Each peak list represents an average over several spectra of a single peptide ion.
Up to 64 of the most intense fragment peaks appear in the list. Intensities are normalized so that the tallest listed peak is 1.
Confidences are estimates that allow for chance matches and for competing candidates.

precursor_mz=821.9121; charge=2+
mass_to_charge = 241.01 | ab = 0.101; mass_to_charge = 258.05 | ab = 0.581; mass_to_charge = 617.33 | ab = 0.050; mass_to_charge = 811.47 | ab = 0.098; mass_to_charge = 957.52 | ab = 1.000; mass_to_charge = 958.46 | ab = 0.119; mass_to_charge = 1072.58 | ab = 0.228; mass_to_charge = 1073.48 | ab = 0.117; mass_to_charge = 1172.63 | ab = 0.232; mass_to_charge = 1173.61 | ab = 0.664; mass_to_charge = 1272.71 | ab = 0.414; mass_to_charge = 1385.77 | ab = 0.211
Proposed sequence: QEIVTDPLEQEVN(deam)K, probability 90%
Modified residues: deamidation on N13; Calculated monoisotopic mass: 1641.8097 Da; Intensity explained: 90%; Protein match: NADH-quinone oxidoreductase subunit B (nuoB, P0AFC7)
Fragment annotation:
- b2-NH3, 241.01
- b2, 258.05
- y8, 957.52
- y8 13C, 958.46
- y9, 1072.58
- y9 13C, 1073.48
- y10, 1173.61
- y11, 1272.71
- y12, 1385.77

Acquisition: Species of origin: Escherichia coli. Spectra were acquired by HCD fragmentation. Fragment masses are of low resolution, good to about 0.5 m/z.